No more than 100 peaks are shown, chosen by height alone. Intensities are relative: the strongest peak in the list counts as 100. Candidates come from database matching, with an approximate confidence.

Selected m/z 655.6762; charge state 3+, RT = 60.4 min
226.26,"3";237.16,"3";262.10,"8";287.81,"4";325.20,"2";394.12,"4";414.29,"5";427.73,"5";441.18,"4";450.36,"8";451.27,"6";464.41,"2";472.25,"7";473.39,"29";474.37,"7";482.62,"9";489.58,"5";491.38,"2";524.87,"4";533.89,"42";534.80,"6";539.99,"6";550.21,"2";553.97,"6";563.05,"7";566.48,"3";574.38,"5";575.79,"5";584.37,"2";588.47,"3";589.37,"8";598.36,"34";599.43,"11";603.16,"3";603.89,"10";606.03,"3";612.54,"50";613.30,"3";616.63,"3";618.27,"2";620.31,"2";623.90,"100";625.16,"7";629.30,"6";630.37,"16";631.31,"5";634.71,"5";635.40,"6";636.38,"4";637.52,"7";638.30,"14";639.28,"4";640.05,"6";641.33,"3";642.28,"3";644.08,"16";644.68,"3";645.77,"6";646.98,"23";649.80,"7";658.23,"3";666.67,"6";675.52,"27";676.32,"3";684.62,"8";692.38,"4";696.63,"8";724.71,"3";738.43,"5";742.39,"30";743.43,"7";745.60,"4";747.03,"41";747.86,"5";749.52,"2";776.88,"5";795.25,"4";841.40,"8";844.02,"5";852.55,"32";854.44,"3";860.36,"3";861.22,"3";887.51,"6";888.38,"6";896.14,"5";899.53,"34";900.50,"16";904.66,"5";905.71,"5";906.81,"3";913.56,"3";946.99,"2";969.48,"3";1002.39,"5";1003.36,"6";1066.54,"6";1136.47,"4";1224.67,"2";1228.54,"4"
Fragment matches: 414.29 y4, 472.25 b3, 533.89 y11²⁺, 598.36 y6, 599.43 y6 isotope, 612.54 b10²⁺, 630.37 a4, 638.30 y7-NH3, 639.28 y7-NH3 isotope, 646.98 b11-H2O²⁺, 658.23 b4, 675.52 b12-H2O²⁺, 742.39 y8, 743.43 y8 isotope, 747.03 y15²⁺, 841.40 y9, 899.53 b7, 900.50 b7 isotope, 969.48 y10, 1066.54 y11
Rank 1: [TMT6plex]-AGNWPGSPQVSGPSPAAR
Confidence: 0.99
Mods: a TMT 6/10/11-plex tag on the N-terminus; Formula: C83[13C]4H134N25[15N]O26; Precursor error: +0.0 ppm; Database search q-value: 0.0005; Measured neutral mass: 1964.007 Da; Order not shown by the fragments: A1-N3, P5-S7, S11-G12, P13-S14, P15-R18

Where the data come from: Material from Homo sapiens was analysed. The protease here was trypsin. Acquired on Orbitrap Fusion Lumos with CID. Expect fragment mass errors of up to 0.5 m/z.